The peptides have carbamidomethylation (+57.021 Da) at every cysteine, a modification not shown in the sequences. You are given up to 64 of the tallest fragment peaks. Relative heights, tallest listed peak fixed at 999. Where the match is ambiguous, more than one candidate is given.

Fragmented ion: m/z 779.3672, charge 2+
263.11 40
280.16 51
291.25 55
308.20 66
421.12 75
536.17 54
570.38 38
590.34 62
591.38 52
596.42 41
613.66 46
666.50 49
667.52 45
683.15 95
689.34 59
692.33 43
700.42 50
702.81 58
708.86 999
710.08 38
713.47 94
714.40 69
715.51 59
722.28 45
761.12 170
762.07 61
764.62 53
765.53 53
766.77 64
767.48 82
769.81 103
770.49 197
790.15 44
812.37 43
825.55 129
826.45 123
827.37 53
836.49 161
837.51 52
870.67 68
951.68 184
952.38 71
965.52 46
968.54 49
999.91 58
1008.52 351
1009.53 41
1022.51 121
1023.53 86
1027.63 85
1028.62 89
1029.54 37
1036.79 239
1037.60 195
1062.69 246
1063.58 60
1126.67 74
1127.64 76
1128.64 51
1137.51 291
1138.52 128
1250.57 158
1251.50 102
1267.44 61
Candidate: CFIDGEFVDAISGK 99%
Modifications: only the fixed ones | Elemental formula: C69H104N16O23S | Monoisotopic mass: 1556.7181 Da | Bonds covered: 8 of 13 | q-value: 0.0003 | Organism: Ceratopteris richardii | Order not shown by the fragments: C1-F2, D9-I11, S12-K14
Explained peaks: 291.25: y3, 590.34: y6, 689.34: y7, 836.49: y8, 965.52: y9, 1022.51: y10, 1137.51: y11, 1250.57: y12, 308.20: b2, 421.12: b3, 536.17: b4, 722.28: b6, 968.54: b8, 1267.44: b11, 280.16: a2, 770.49: prec-H2O²⁺, 837.51: y8 13C, 1023.53: y10 13C, 1138.52: y11 13C, 1251.50: y12 13C

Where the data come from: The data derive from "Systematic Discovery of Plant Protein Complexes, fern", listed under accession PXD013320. Species of origin: Ceratopteris richardii. Conditions of this sample: run type: fraction series; material: frond extract; extract: native extract, size exclusion chromatography. Proteolytic enzyme: trypsin. Run on Orbitrap Fusion. The fragment scans are low resolution (about ±0.5 m/z).